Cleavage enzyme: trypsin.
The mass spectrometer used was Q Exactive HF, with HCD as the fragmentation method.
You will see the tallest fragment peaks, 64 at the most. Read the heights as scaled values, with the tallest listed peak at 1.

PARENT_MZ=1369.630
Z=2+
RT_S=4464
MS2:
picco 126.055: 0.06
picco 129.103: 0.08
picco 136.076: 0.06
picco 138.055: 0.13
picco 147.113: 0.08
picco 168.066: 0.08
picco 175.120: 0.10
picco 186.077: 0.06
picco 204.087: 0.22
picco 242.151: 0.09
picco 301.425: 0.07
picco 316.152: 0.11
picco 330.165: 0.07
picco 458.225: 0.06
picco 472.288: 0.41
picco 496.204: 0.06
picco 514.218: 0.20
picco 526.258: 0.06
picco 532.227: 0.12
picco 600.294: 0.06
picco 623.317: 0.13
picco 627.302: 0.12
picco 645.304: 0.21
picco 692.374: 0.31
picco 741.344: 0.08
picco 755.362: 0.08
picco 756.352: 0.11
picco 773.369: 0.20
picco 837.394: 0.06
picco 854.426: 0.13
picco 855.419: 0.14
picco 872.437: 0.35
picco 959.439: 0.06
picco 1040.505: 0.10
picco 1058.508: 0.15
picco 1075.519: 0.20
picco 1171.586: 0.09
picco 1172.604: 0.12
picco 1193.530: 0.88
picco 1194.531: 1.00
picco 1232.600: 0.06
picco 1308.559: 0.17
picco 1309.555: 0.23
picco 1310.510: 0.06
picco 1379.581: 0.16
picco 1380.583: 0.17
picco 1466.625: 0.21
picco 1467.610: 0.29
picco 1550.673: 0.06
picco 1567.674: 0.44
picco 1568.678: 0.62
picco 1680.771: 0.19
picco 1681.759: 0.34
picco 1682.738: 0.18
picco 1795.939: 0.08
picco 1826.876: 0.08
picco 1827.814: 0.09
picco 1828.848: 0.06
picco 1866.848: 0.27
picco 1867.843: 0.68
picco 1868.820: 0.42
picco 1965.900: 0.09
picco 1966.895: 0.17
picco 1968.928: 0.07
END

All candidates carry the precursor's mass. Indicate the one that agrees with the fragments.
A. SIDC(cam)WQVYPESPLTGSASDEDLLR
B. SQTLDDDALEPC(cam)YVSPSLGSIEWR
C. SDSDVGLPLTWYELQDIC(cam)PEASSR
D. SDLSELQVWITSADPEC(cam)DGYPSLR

D, which is SDLSELQVWITSADPEC(cam)DGYPSLR. Matched b and y ions stand at 2 for A, 2 for B, 2 for C and 18 for D.

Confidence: 99%
Peak labels:
1194.531: y10 isotope
1193.530: y10
1568.678: y14 isotope
1567.674: y14
472.288: y4
872.437: b8
692.374: y6
1866.848: y16
1309.555: y11 isotope
1466.625: y13
645.304: b6
514.218: b5-18
773.369: b7
1680.771: y15
1308.559: y11
1966.895: y17 isotope
1380.583: y12 isotope
1379.581: y12
1058.508: b9
855.419: b8-17
854.426: b8-18
532.227: b5
627.302: b6-18
756.352: b7-17
316.152: b3
175.120: y1
1040.505: b9-18
242.151: internal LQ
1965.900: y17
1171.586: b10
755.362: b7-18
330.165: internal LSE
458.225: internal SELQ
136.076: Imm-Y